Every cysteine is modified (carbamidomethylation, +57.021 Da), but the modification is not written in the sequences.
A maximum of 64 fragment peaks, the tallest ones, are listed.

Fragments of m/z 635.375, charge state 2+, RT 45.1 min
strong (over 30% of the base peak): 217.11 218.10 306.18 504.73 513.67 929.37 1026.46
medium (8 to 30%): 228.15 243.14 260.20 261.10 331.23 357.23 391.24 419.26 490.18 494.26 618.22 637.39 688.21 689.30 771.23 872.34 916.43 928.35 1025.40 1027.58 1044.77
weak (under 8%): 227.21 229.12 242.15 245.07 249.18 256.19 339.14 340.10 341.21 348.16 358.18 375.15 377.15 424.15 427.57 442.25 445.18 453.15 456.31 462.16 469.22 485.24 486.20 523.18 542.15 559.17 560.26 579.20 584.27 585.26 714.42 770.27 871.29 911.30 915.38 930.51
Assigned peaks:
y(3)-H2O+: 357.23
y(2)+: 260.20
y(2)-NH3+: 243.14
y(6)+: 688.21
b(2)+: 227.21
y(2)-H2O+: 242.15
y(8)+: 915.38
y(3)+: 375.15
b(4)+: 469.22
Sequences that fit:
1. ILQNIEALDLK (almost certain, 99%)
Modifications: none
Formula: C57H100N14O18
Calculated monoisotopic mass: 1268.7340 Da
Intensity explained: 9%
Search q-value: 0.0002
Taxon: Bacillus subtilis
Order not shown by the fragments: E6-L8, L10-K11

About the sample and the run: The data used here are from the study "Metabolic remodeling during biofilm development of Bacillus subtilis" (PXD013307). Organism: Bacillus subtilis subsp. subtilis NCIB 3610 = ATCC 6051 = DSM 10. Digested with trypsin. These are HCD spectra. Low-resolution MS/MS; allow 0.5 m/z on fragment masses.